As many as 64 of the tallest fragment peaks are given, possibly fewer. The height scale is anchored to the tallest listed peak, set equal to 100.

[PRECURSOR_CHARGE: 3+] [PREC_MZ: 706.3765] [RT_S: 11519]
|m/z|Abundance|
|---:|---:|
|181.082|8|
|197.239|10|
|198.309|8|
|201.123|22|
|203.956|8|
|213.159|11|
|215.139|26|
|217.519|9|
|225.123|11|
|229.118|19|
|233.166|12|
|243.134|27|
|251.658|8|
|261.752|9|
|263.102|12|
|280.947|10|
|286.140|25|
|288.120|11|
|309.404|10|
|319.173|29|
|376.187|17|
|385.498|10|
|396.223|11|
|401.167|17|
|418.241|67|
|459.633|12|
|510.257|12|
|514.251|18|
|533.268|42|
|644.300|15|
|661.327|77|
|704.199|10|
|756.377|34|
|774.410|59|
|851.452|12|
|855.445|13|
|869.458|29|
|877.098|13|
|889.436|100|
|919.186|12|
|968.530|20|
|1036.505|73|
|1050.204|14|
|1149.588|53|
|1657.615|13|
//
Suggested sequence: ELLDGLDLVLFDIQDVGSR (prob. 99%)
Mods: none
Molecular formula: C94H153N23O32
Bonds covered: 11 of 18
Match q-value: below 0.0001
Protein: DUF1343 domain-containing protein (CT2057, Q8KAU5)
Location: 94-112
Species: Chlorobaculum tepidum
Peaks accounted for:
ion	m/z
y8	889.436
y6	661.327
y9	1036.505
y4	418.241
y7	774.410
y10	1149.588
y5	533.268
b7	756.377
b8	869.458
y3	319.173
b2	243.134
a2	215.139
int LDG	286.140
int LD-CO	201.123
b9	968.530
int LD	229.118
int LFD	376.187
int DGLD	401.167
y6-NH3	644.300
b5-H2O	510.257
int FD	263.102
b8-H2O	851.452
b2-H2O	225.123
int LV	213.159

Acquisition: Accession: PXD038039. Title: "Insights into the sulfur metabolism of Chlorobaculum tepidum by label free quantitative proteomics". The sample was sourced from Chlorobaculum tepidum TLS. The proteins underwent trypsin digestion. Fragmentation technique: HCD.